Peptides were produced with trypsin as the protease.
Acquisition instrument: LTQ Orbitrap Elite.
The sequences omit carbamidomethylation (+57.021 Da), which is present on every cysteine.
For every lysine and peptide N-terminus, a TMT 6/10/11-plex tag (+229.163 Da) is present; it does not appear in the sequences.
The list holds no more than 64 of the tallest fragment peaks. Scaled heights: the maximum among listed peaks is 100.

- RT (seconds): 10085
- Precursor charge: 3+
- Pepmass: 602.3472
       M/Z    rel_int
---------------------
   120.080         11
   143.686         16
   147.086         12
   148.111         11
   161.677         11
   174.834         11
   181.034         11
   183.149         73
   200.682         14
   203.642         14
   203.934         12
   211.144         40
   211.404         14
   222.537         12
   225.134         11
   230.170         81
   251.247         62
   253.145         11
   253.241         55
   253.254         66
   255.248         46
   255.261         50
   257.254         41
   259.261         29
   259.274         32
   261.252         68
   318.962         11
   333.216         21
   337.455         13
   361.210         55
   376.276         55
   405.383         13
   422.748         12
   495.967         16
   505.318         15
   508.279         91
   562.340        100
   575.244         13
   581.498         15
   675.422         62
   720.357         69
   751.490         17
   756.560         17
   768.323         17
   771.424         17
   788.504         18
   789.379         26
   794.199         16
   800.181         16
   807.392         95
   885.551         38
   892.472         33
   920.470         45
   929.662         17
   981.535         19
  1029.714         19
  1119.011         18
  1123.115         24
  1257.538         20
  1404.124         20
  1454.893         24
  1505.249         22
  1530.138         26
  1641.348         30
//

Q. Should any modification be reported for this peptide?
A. None to report.

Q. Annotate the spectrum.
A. y1 376.276; y2 505.318; y3 562.340; y4 675.422; y5 788.504; y6 885.551; b1 361.210; b2 508.279; b4 720.357; b5 807.392; b6 920.470; b5-H2O 789.379; a1 333.216; Imm-F 120.080; cleaved tag 230.170

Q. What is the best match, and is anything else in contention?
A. MFPDSIPLIGEK
P(correct): 99%

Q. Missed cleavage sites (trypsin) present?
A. There are none.

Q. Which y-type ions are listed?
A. y1, y2, y3, y4, y5 and y6.